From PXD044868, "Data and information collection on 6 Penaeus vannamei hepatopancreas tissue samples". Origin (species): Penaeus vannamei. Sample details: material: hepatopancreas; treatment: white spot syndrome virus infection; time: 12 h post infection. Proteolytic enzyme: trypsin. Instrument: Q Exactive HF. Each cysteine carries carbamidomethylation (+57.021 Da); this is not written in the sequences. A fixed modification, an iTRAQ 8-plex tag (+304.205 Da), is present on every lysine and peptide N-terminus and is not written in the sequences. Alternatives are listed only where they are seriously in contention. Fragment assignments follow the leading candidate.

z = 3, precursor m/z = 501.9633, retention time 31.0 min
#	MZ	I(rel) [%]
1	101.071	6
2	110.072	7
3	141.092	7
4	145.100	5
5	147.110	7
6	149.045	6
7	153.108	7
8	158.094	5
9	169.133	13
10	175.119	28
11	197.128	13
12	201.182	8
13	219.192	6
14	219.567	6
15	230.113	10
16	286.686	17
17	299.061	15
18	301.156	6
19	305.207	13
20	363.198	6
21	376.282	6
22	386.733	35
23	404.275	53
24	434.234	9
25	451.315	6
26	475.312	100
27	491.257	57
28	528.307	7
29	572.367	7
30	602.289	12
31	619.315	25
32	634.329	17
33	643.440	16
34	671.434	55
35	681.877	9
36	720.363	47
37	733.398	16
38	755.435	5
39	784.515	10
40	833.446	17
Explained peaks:
- imm Q, 101.07
- y1-NH3, 158.09
- internal PV-CO, 169.13
- y1, 175.12
- internal PV, 197.13
- internal TQ, 230.11
- y6-H2O 2+, 301.16
- y3, 363.20
- a1, 376.28
- b1, 404.28
- y4, 434.23
- b2, 475.31
- y5, 491.26
- b3, 572.37
- y6-NH3, 602.29
- y6, 619.32
- a4, 643.44
- b4, 671.43
- y7, 720.36
- b5, 784.52
- y8, 833.45
Peptide matches:
1. VAPVITQGATSR - 0.99
Modifications: only the fixed ones | Elemental formula: C58[13C]7H114N19[15N]O20 | Theoretical neutral mass: 1502.8723 Da | Precursor mass error: -2.8 ppm | Intensity explained: 72% | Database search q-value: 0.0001 | Observed mass: 1502.868 Da | Order taken from the database: T10-S11